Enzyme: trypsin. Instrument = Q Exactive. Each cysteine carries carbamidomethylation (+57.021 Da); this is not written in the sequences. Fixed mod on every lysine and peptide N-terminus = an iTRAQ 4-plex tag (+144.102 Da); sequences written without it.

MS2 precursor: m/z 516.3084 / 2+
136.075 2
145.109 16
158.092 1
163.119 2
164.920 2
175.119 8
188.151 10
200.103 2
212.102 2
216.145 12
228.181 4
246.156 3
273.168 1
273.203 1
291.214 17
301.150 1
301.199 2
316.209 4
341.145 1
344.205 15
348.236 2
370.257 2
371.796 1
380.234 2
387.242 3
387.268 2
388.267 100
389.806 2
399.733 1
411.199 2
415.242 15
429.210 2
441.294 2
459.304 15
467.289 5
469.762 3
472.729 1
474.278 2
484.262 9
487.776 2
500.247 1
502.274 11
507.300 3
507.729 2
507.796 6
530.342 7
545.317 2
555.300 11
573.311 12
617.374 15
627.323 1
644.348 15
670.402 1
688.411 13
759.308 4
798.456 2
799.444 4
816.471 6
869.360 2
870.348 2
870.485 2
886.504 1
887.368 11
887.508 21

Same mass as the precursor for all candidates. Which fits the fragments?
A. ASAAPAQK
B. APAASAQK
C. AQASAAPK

C (AQASAAPK).

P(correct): 99%
Fragment ions: 291.21 -> y1, 388.27 -> y2, 459.30 -> y3, 530.34 -> y4, 617.37 -> y5, 688.41 -> y6, 816.47 -> y7, 216.15 -> b1, 344.21 -> b2, 415.24 -> b3, 502.27 -> b4, 573.31 -> b5, 644.35 -> b6, 273.20 -> y1-H2O, 370.26 -> y2-H2O, 441.29 -> y3-H2O, 670.40 -> y6-H2O, 798.46 -> y7-H2O, 799.44 -> y7-NH3, 399.73 -> y7-H2O(2+), 484.26 -> b4-H2O, 555.30 -> b5-H2O, 627.32 -> b6-NH3, 188.15 -> a1, 316.21 -> a2, 474.28 -> a4, 545.32 -> a5, 507.30 -> precursor-H2O(2+), 507.80 -> precursor-NH3(2+), 200.10 -> int. QA, 301.15 -> int. ASAA, 145.11 -> whole tag